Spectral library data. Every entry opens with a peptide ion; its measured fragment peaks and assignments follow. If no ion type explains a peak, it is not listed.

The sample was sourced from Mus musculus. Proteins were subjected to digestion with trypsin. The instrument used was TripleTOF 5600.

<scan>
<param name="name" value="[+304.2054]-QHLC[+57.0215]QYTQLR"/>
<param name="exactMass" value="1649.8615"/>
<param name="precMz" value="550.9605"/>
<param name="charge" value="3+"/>
<mz_array>101.071 110.070 136.074 158.095 175.117 289.096 305.210 342.214 402.180 405.276 416.256 422.223 433.270 452.160 500.281 517.308 542.329 545.291 570.332 663.358 680.372 683.411 791.395 808.430 843.445 951.422 968.459 1081.551 1346.655</mz_array>
<intensity_array>673 5625 783 961 1216 886 1077 532 321 1216 461 500 10000 508 455 1536 1193 390 2974 400 1385 571 941 1613 320 551 3152 1138 329</intensity_array>
<assignment>"imm. Q" "imm. H" "imm. Y" "y1-17" "y1" "C[+57.0215]Q internal" "cleaved tag" "b3^2+" "LC[+57.0215]Q internal" "a1" "y3" "b4^2+" "b1" "C[+57.0215]QY internal" "y4-17" "y4" "a2" "prec-17^3+" "b2" "y5-17" "y5" "b3" "y6-17" "y6" "b4" "y7-17" "y7" "y8" "b8-17"</assignment>
</scan>
P(correct): 0.99

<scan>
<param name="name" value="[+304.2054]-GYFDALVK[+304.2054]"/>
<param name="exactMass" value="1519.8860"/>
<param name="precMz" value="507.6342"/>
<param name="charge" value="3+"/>
<mz_array>136.077 305.212 362.232 451.317 497.302 525.299 550.385 663.468 672.364 787.390 858.430 971.503</mz_array>
<intensity_array>1234 1559 5322 9014 3235 4668 4209 366 1545 10000 4146 743</intensity_array>
<assignment>"imm. Y" "cleaved tag" "b1" "y1" "a2" "b2" "y2" "y3" "b3" "b4" "b5" "b6"</assignment>
</scan>
P(correct): 0.99